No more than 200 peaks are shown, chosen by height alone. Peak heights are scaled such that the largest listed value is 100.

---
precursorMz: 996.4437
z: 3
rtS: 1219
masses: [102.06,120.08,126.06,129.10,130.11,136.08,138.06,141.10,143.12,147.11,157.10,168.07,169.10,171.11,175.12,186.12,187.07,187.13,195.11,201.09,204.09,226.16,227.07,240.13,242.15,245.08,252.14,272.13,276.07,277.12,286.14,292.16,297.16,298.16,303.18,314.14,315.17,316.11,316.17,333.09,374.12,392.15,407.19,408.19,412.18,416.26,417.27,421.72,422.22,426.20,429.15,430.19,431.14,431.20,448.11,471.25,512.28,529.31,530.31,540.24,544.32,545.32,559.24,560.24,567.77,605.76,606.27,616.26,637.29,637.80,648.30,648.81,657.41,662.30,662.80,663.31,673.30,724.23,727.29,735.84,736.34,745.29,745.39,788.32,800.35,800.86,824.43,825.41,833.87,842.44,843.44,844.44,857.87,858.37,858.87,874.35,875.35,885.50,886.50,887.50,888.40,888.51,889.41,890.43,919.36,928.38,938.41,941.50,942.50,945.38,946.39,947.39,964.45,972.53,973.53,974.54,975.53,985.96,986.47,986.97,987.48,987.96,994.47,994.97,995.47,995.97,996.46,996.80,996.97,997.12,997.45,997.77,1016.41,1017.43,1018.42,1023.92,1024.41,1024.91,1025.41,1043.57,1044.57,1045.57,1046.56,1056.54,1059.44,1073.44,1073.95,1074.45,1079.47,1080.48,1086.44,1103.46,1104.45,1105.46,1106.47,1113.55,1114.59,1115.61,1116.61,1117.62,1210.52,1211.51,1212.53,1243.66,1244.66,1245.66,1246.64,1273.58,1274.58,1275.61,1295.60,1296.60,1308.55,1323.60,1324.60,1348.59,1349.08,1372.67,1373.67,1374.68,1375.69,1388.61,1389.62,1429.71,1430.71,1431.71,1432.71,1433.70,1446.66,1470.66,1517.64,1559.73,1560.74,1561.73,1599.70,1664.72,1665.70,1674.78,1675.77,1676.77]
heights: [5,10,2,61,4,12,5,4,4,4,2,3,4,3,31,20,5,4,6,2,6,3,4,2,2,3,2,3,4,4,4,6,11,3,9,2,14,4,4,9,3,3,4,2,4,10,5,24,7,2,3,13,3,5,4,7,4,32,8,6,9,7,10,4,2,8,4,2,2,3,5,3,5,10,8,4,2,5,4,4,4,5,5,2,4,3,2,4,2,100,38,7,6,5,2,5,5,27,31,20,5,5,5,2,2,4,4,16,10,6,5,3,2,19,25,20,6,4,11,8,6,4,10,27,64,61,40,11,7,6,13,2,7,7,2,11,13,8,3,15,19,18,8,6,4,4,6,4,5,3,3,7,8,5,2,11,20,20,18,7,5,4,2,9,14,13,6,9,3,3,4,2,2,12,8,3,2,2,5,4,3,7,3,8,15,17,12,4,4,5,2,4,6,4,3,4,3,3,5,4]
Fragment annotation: 175.12: y1 +R, 529.31: y4 +PKE, 745.39: y6 +SE, 842.44: y7 +P, 421.72: y7 2+, 941.50: y8 +V, 471.25: y8 2+, 1056.54: y9 +D, 1113.55: y10 +G, 1273.58: y11 +C(cam), 637.29: y11 2+, 1388.61: y12 +D, 1517.64: y13 +E, 1664.72: y14 +F, 889.41: y15 2+ +I, 1348.59: y23 2+, 292.16: b2 +YK, 407.19: b3 +D, 964.45: b8, 1079.47: b9 +D, 540.24: b9 2+, 1210.52: b10 +M, 605.76: b10 2+, 1323.60: b11 +I, 662.30: b11 2+, 1470.66: b12 +F, 735.84: b12 2+, 1599.70: b13 +E, 800.35: b13 2+, 857.87: b14 2+ +D, 1023.92: b17 2+ +C(cam)GD, 1073.44: b18 2+ +V, 512.28: y4-NH3, 824.43: y7-H2O, 825.41: y7-NH3, 1295.60: a11, 272.13: internal-GDV, 314.14: internal-PSE, 333.09: internal-DC(cam)G, 392.15: internal-FED, 448.11: internal-DC(cam)GD, 102.06: imm. E, 120.08: imm. F, 136.08: imm. Y, 408.19: b3 13C, 422.22: y7 2+ 13C, 530.31: y4 13C, 606.27: b10 2+ 13C, 637.80: y11 2+ 13C, 662.80: b11 2+ 13C, 663.31: b11 2+ 13C2, 800.86: b13 2+ 13C, 843.44: y7 13C, 844.44: y7 13C2, 858.37: b14 2+ 13C, 858.87: b14 2+ 13C2, 942.50: y8 13C, 1073.95: b18 2+ 13C, 1074.45: b18 2+ 13C2, 1080.48: b9 13C, 1211.51: b10 13C, 1274.58: y11 13C, 1296.60: a11 13C, 1324.60: b11 13C, 1349.08: y23 2+ 13C, 1389.62: y12 13C
Candidate peptides:
- YKDSAQRDDMIFEDC(cam)GDVPSEPKER (prob. 0.98)
Mods: carbamidomethylation on C15 | Molecular formula: C124H191N35O47S2 | Protein match: Sodium/potassium-transporting ATPase subunit beta-1 (ATP1B1, P05026) | Residues: 112-136 | Observed mass: 2986.309 Da | Order not fixed by the main ion series: Y1-K2, S4-D8, S20-E21, P22-E24

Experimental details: The sample derives from Homo sapiens. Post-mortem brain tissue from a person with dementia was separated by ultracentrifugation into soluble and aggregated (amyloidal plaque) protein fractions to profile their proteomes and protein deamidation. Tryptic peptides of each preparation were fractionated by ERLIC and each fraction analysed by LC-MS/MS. The sample: run type: fraction series; material: post-mortem brain tissue; clinical group: dementia; fraction: ERLIC fraction 12. Digestion enzyme: trypsin. Fragmentation | HCD.